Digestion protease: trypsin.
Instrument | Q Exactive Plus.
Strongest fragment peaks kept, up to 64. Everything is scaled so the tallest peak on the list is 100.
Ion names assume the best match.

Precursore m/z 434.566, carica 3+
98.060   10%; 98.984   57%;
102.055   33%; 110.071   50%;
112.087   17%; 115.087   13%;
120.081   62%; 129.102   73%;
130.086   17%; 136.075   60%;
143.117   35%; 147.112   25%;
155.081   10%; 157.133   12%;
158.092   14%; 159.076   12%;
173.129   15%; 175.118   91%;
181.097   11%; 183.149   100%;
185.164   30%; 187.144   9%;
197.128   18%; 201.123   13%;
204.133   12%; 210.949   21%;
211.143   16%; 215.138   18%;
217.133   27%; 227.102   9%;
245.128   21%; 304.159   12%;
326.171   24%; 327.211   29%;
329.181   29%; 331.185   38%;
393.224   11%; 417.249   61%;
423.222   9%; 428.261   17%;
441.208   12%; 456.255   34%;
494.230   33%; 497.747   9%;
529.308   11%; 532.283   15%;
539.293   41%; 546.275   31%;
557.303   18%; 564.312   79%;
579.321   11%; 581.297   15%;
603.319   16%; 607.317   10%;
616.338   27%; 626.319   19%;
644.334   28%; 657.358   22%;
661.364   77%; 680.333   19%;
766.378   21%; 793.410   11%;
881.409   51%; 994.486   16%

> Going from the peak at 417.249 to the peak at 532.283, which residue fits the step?
Observed 115.034, residue mass 115.027, matched to aspartate (D).

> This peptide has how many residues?
A total of 11 residues.

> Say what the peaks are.
y1 175.118
y3 417.249
y4 532.283
y5 603.319
y6 766.378
y7 881.409
y7²⁺ 441.208
y8 994.486
y8²⁺ 497.747
y9²⁺ 546.275
b2 211.143
y1-NH3 158.092
a2 183.149
internal PID 326.171
internal PPID 423.222
imm R-NH3 112.087
imm Y 136.075

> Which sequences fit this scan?
LPPIDYADKNR, probability 99%

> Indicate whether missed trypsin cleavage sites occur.
1; cleavage was missed after K9.

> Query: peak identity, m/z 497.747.
m/z 497.747 is labelled y8²⁺, which refers to the last 8 residues (IDYADKNR), charge 2+.

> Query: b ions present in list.
b2.

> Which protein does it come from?
Thylakoid lumenal 17.4 kDa protein, chloroplastic (PHATRDRAFT_55176, B7GDP8), residues 77 to 87.